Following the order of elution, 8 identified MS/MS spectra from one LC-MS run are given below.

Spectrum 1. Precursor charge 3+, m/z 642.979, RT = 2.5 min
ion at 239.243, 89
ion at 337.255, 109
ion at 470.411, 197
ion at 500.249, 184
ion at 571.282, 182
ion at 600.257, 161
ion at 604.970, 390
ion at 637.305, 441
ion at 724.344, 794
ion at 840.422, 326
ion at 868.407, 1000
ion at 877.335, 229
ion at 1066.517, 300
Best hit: DRDLAAPEPTHSHTHSR
Posterior probability: 90%
PTMs: none
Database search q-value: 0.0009
Source protein: EDC4-like protein pdc1 beta-propeller domain-containing protein (SMACR_04128, A0A8S8ZG54)
Location: 1451-1467
Neutral mass: 1925.915 Da
Peak identities:
ion	m/z
y5	637.305
y6	724.344
b4	500.249
b5	571.282
b8	868.407
b10	1066.517
a8	840.422

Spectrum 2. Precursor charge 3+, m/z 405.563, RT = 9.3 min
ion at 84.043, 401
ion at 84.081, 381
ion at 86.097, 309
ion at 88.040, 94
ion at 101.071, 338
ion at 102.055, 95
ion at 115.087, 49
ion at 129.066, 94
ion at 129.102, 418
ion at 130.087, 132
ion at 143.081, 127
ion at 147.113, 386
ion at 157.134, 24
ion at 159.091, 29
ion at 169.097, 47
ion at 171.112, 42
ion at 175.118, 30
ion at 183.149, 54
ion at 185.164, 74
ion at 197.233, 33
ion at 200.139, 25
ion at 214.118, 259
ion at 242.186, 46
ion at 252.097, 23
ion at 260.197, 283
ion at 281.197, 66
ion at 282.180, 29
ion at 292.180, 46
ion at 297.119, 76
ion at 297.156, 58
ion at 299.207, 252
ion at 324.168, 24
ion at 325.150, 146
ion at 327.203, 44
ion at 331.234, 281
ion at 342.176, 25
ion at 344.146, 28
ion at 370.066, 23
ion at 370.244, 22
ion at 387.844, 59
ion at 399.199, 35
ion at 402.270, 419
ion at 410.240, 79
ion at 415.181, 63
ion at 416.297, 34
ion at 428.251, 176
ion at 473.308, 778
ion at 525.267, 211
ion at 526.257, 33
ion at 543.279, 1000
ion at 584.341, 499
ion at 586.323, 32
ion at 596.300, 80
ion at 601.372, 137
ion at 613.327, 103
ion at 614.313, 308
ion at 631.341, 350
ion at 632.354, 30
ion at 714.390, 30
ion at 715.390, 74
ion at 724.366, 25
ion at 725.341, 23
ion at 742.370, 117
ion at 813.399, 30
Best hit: KAVEDAQAAALK
Posterior probability: 99%
PTMs: none
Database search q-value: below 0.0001
Source protein: Uncharacterized protein (SMACR_02671, A0A8S9A356)
Location: 124-135
Neutral mass: 1213.667 Da
Peak identities:
ion	m/z
y1	147.113
y2	260.197
y3	331.234
y4	402.270
y5	473.308
y6	601.372
b2	200.139
b3	299.207
b4	428.251
b5	543.279
b6	614.313
b7	742.370
y1-H2O	129.102
y1-NH3	130.087
y2-H2O	242.186
y6-NH3	584.341
b3-H2O	281.197
b3-NH3	282.180
b4-H2O	410.240
b5-H2O	525.267
b6-H2O	596.300
b7-H2O	724.366
b7-NH3	725.341
a6	586.323
int AA-CO	115.087
int AA	143.081
int AV	171.112
int AAA	214.118
int AAAL	327.203
int AQAA	342.176
int VED	344.146
int AVED	415.181
imm. E-H2O	84.043
imm. K-NH3	84.081
imm. L/I	86.097
imm. D	88.040
imm. Q	101.071
imm. E	102.055

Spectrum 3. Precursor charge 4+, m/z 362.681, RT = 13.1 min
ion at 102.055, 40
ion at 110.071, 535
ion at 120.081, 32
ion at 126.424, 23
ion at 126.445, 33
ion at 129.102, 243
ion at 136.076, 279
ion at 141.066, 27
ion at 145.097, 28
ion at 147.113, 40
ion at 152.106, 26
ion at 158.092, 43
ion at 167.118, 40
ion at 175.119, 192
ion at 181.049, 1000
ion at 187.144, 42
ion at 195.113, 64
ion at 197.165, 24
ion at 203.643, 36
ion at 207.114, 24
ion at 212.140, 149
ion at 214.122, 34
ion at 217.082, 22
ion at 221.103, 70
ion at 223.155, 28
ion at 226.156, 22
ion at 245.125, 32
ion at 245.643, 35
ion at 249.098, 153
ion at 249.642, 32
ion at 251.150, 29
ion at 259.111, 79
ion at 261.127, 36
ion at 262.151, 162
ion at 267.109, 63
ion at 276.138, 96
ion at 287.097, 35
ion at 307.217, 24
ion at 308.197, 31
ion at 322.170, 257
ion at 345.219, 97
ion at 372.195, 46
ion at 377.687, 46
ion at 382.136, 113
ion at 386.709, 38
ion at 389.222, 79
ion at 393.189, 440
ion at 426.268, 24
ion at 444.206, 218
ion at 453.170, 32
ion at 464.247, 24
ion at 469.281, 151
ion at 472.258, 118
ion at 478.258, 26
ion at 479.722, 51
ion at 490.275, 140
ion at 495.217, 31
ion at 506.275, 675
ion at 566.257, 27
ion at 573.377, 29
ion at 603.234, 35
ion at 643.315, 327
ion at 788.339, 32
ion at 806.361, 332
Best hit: KM[Oxidation]LTADEHLMSR
Posterior probability: 99%
PTMs: oxidation on M2
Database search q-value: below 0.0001
Source protein: Fe2OG dioxygenase domain-containing protein (SMACR_04050, A0A8S8ZRS4)
Location: 337-348
Neutral mass: 1446.695 Da
Peak identities:
ion	m/z
y1	175.119
y2	262.151
y3	393.189
y4	506.275
y5++	322.170
y7++	444.206
y8++	479.722
b2	276.138
b3	389.222
b3++	195.113
b4	490.275
b4++	245.643
y1-NH3	158.092
y2-NH3	245.125
y6-H2O++	377.687
b2-CH4SO	212.140
b2-NH3	259.111
b3-NH3	372.195
b4-CH4SO	426.268
b4-H2O	472.258
b7-NH3	788.339
int HL-CO	223.155
int EH-H2O	249.098
int HL	251.150
int M[Oxidation]L	261.127
int EH	267.109
int DEH	382.136
int ADEH	453.170
int DEHL	495.217
imm. E	102.055
imm. H	110.071

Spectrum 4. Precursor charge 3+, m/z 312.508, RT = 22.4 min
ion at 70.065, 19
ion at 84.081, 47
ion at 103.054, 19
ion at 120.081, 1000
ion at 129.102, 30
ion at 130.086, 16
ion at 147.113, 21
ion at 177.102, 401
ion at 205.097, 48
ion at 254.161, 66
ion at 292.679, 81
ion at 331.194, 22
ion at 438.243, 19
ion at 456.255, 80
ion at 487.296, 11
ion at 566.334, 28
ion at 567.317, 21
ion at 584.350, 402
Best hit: FGFPRPSK
Posterior probability: 99%
PTMs: none
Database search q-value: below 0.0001
Source protein: Rhodanese domain-containing protein (SMACR_01709, A0A8S9A5G5)
Location: 177-184
Neutral mass: 934.502 Da
Peak identities:
ion	m/z
y1	147.113
y3	331.194
y4	487.296
y5	584.350
y5++	292.679
b2	205.097
y1-H2O	129.102
y1-NH3	130.086
y5-H2O	566.334
a2	177.102
int PR	254.161
int PRPS	438.243
imm. P	70.065
imm. K-NH3	84.081
imm. F	120.081

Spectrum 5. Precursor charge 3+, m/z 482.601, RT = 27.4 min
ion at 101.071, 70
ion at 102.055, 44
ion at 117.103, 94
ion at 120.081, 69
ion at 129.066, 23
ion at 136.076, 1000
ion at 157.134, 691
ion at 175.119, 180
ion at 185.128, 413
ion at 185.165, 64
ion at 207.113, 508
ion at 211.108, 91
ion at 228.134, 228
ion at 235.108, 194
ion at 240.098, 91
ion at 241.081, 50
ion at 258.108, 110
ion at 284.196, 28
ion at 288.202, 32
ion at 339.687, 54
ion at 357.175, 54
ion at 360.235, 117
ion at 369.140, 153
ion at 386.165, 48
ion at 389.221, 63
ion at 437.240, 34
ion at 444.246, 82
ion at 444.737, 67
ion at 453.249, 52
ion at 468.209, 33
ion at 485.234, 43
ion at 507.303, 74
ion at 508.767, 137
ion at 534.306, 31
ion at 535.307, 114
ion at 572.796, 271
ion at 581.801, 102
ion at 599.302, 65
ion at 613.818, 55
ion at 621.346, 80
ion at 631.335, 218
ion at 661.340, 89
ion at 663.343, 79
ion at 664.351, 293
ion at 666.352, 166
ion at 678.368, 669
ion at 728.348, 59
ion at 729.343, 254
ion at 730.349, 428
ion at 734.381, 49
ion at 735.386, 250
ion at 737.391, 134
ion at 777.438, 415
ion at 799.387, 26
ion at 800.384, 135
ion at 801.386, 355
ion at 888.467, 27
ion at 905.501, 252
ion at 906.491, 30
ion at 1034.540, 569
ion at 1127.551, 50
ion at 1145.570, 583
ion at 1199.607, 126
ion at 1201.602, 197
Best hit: ALVQEQVGNFGKR
Posterior probability: 99%
PTMs: none
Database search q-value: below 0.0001
Source protein: RNA helicase (SMACR_04342, A0A8S9A3V3)
Location: 596-608
Neutral mass: 1444.781 Da
Peak identities:
ion	m/z
y1	175.119
y3	360.235
y4	507.303
y5	621.346
y6	678.368
y6++	339.687
y7	777.438
y7++	389.221
y8	905.501
y8++	453.249
y9	1034.540
y10++	581.801
y11++	631.335
b2	185.128
b3	284.196
y6-NH3	661.340
y8-NH3	888.467
y8-NH3++	444.737
y9-H2O++	508.767
y10-NH3	1145.570
y10-H2O++	572.796
a2	157.134
int VQ	228.134
int QE-H2O	240.098
int QE	258.108
int VQE	357.175
int QEQ	386.165
int VQEQ	485.234
imm. Q	101.071
imm. E	102.055
imm. F	120.081

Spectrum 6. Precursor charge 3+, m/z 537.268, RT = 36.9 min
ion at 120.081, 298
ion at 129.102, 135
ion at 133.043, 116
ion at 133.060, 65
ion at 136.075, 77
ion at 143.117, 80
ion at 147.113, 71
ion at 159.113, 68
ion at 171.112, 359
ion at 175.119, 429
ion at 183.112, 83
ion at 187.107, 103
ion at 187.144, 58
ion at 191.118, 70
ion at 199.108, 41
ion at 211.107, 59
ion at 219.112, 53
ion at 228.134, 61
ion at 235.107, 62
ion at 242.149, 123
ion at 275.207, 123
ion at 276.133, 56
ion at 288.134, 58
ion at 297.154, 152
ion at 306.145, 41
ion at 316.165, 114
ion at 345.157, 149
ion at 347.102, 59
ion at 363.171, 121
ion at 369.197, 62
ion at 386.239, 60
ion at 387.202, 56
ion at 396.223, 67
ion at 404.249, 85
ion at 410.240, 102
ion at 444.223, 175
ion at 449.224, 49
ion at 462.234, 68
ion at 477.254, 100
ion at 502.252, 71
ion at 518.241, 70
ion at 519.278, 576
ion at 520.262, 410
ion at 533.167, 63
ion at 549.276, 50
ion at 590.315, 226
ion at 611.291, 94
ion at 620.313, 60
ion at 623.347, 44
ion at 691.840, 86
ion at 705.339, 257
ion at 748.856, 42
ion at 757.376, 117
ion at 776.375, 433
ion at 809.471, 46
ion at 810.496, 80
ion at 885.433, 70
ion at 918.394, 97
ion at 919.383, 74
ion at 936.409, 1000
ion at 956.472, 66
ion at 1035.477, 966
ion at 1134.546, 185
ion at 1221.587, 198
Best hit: IGAFSVVC[Carbamidomethyl]ADADEKK
Posterior probability: 99%
PTMs: carbamidomethylation on C8
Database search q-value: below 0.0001
Source protein: Aspartate aminotransferase (SMACR_08142, A0A8S8ZH96)
Location: 289-303
Neutral mass: 1608.782 Da
Peak identities:
ion	m/z
y1	147.113
y2	275.207
y3	404.249
y4	519.278
y5	590.315
y6	705.339
y7	776.375
y8	936.409
y9	1035.477
y9++	518.241
y10	1134.546
y11	1221.587
y11++	611.291
y14++	748.856
b2	171.112
b3	242.149
y1-H2O	129.102
y3-H2O	386.239
y4-NH3	502.252
y8-H2O	918.394
y8-NH3	919.383
a2	143.117
int SV-CO	159.113
int SV	187.107
int AF-CO	191.118
int AF	219.112
int FS	235.107
int GAF	276.133
int AFS-H2O	288.134
int AFS	306.145
int C[Carbamidomethyl]AD	347.102
imm. F	120.081
imm. C(cam)	133.043
Looks chimeric with: INPESLAQHAYNPR (3+), giving y1 175.119, b2 228.134, y4 549.276, y5 620.313, y6 757.376, y7 885.433, y8 956.472

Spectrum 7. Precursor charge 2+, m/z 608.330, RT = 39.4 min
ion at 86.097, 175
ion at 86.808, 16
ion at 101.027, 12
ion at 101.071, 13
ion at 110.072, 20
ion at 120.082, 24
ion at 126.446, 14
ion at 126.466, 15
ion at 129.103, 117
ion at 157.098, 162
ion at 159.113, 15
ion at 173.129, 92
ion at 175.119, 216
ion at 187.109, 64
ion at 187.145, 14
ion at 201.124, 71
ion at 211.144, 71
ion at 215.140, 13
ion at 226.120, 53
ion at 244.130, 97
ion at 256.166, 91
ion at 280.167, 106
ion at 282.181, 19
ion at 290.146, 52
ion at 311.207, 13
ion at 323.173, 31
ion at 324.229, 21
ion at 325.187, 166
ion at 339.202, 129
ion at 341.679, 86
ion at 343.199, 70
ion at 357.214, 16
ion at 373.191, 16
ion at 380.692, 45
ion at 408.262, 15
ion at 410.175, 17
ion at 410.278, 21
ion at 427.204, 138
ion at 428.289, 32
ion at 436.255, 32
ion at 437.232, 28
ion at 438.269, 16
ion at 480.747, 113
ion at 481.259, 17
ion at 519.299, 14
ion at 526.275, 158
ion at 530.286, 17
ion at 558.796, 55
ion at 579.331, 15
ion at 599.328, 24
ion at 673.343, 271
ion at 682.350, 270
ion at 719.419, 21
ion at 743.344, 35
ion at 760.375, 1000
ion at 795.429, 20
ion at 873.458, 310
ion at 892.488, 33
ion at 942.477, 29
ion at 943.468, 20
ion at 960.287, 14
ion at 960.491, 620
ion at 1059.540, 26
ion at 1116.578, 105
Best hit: VGVSISFVHDR
Posterior probability: 99%
PTMs: none
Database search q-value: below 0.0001
Source protein: RNA helicase (SMACR_03227, A0A8S8ZZ79)
Location: 419-429
Neutral mass: 1214.645 Da
Peak identities:
ion	m/z
y1	175.119
y2	290.146
y3	427.204
y4	526.275
y5	673.343
y6	760.375
y6++	380.692
y7	873.458
y7++	437.232
y8	960.491
y8++	480.747
y9++	530.286
y10	1116.578
y10++	558.796
b2	157.098
b3	256.166
b4	343.199
y3-NH3	410.175
y6-NH3	743.344
y8-H2O	942.477
y8-NH3	943.468
b4-H2O	325.187
b5-H2O	438.269
a2	129.103
parent-H2O++	599.328
int VS-CO	159.113
int SI-CO	173.129
int VS	187.109
int SI	201.124
int GVS-H2O	226.120
int GVS	244.130
int GVSI	357.214
imm. L/I	86.097
imm. H	110.072
imm. F	120.082

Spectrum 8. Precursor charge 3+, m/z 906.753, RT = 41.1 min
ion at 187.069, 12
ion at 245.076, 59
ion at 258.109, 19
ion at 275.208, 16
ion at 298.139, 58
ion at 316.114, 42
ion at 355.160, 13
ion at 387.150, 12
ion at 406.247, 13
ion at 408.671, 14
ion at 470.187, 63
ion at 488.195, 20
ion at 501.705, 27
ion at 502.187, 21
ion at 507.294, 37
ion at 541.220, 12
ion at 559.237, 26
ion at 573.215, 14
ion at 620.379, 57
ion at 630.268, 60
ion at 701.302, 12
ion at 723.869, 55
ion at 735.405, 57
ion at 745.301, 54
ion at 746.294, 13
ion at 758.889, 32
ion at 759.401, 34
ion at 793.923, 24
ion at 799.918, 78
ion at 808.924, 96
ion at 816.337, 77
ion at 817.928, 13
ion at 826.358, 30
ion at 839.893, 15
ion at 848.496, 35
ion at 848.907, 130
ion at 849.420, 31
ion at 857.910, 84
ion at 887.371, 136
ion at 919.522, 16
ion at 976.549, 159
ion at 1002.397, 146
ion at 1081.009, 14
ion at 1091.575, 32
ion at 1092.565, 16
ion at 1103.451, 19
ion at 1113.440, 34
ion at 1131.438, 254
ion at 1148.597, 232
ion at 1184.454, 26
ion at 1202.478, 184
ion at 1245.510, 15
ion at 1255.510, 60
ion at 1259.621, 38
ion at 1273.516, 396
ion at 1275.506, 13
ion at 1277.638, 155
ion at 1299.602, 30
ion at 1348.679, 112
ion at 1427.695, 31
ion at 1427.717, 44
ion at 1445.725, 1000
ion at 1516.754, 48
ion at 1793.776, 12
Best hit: KDEDAADAADEAAPAEGDGAIDLTMKK
Posterior probability: 99%
PTMs: none
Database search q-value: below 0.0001
Source protein: Translation initiation factor IF2/IF5 domain-containing protein (SMACR_07512, A0A8S8ZUL0)
Location: 85-111
Neutral mass: 2717.237 Da
Peak identities:
ion	m/z
y2	275.208
y3	406.247
y4	507.294
y5	620.379
y6	735.405
y7	848.496
y8	919.522
y9	976.549
y10	1091.575
y11	1148.597
y12	1277.638
y13	1348.679
y14	1445.725
y15	1516.754
y15++	758.889
b4	488.195
b5	559.237
b6	630.268
b7	745.301
b8	816.337
b8++	408.671
b9	887.371
b10	1002.397
b10++	501.705
b11	1131.438
b12	1202.478
b13	1273.516
y12-H2O	1259.621
y14-H2O	1427.717
b3-H2O	355.160
b4-H2O	470.187
b5-H2O	541.220
b11-H2O	1113.440
b12-H2O	1184.454
b13-H2O	1255.510
a11	1103.451
int DE	245.076
int DAA	258.109
int PAE	298.139
int EDA	316.114
int EDAA	387.150

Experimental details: Taxonomy: Sordaria macrospora. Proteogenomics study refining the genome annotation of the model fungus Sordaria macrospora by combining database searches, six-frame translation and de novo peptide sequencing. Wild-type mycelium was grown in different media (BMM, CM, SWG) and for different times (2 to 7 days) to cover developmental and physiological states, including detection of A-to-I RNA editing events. Sample conditions: strain: R19027 (wild type); genotype: wild type; genome: PRJNA391581; material: mycelium; time: 7 days; medium: BMM liquid medium; method: trypsin digestion, pH 8. Enzymatic digestion was performed using trypsin.